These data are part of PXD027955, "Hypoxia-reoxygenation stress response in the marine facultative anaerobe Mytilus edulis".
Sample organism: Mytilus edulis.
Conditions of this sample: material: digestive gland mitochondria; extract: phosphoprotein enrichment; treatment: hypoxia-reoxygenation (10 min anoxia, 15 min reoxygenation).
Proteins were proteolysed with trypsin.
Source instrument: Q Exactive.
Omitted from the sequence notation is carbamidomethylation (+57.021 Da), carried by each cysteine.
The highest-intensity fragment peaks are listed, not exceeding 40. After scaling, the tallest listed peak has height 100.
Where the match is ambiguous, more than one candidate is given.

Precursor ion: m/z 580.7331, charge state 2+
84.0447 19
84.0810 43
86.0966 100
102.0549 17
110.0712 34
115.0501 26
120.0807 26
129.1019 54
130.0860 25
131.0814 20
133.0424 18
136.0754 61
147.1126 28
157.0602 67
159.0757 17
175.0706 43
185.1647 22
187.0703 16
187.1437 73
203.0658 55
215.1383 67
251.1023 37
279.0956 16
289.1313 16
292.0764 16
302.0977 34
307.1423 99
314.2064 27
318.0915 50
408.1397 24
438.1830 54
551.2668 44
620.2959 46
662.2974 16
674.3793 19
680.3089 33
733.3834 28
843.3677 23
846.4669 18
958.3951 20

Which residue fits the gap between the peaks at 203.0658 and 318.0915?
They sit 115.0257 apart, and that matches aspartate (D) (residue mass 115.0269).

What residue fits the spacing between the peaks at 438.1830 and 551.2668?
The residue matching the gap of 113.0838 is leucine or isoleucine (L/I), residue mass 113.0841.

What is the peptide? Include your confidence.
SDDYELMCK
Match confidence: 99%

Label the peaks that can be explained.
86.0966 [immonium L/I] | 307.1423 [y2] | 136.0754 [immonium Y] | 203.0658 [b2] | 129.1019 [y1-H2O] | 438.1830 [y3] | 318.0915 [b3] | 551.2668 [y4] | 84.0810 [immonium K-NH3] | 175.0706 [a2] | 251.1023 [int. DY-CO] | 680.3089 [y5] | 147.1126 [y1] | 130.0860 [y1-NH3] | 408.1397 [int. DYE] | 843.3677 [y6] | 958.3951 [y7] | 84.0447 [immonium E-H2O] | 133.0424 [immonium C(cam)] | 102.0549 [immonium E] | 289.1313 [y2-H2O] | 279.0956 [int. DY] | 662.2974 [y5-H2O] | 292.0764 [int. MC]